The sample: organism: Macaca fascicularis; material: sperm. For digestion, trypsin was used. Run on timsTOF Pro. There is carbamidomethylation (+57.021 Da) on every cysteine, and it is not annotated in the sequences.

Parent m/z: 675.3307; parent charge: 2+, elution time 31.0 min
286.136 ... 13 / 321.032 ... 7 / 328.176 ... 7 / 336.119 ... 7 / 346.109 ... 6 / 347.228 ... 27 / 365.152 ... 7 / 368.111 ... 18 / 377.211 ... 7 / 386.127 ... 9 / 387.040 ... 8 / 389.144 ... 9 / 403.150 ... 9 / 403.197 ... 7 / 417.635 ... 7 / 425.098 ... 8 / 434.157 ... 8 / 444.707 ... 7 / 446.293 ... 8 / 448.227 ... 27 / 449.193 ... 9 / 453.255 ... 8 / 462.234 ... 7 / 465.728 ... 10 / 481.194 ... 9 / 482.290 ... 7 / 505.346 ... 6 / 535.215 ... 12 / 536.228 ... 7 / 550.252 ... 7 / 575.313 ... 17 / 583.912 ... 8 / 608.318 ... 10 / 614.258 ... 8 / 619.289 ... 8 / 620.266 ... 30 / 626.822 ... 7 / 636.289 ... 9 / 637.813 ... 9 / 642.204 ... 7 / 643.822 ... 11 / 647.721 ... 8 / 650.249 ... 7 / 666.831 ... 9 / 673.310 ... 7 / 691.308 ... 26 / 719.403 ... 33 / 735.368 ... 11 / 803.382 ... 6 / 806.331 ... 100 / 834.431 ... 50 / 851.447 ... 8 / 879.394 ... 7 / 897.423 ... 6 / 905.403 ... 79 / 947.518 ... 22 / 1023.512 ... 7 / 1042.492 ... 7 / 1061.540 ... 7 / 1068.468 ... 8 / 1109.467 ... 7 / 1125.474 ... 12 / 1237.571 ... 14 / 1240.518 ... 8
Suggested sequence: GSGSNIDLCVISK (probable, 90%)
PTMs: only the fixed ones | Monoisotopic mass: 1348.6657 Da | Precursor mass error: -13.9 ppm | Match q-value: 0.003
Labelled peaks:
347.228 y3 +ISK
446.293 y4 +V
719.403 y6 +LC
834.431 y7 +D
947.518 y8 +I
1061.540 y9 +N
403.150 b5
637.813 y12-H2O²⁺
386.127 b5-NH3
666.831 prec-NH3²⁺
389.144 int(DLC)